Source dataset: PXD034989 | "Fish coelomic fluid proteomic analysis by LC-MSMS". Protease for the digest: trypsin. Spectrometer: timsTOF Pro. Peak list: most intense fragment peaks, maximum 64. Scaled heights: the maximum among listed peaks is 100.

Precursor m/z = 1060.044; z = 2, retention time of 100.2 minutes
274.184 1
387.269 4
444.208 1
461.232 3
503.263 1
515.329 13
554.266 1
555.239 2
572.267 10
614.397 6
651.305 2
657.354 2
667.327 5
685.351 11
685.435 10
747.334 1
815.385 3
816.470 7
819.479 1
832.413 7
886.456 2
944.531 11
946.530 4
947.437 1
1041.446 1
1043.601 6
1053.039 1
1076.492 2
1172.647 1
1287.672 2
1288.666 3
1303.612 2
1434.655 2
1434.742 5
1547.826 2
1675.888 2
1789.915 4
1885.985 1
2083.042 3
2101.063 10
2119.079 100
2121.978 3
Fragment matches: 274.184 y2; 387.269 y3; 444.208 b4; 503.263 internal-NQLF; 515.329 y4; 555.239 b5-17; 572.267 b5; 614.397 y5; 657.354 a6; 685.351 b6; 685.435 y6; 815.385 b7-17; 816.470 y7; 832.413 b7; 886.456 y15-18^2+; 944.531 y8; 947.437 b8; 1043.601 y9; 1076.492 b9; 1172.647 y10; 1287.672 y11; 1288.666 y11 13C; 1303.612 b11; 1434.655 b12; 1434.742 y12; 1547.826 y13; 1675.888 y14; 1789.915 y15; 1885.985 y16-17; 2119.079 prec
Interpretation: TDINQLFDEVQMAVQLVR [almost certain]
Elemental formula: C92H151N25O30S | Cleavages seen: 14 of 17 | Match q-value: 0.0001 | Order not shown by the fragments: T1-I3, V17-R18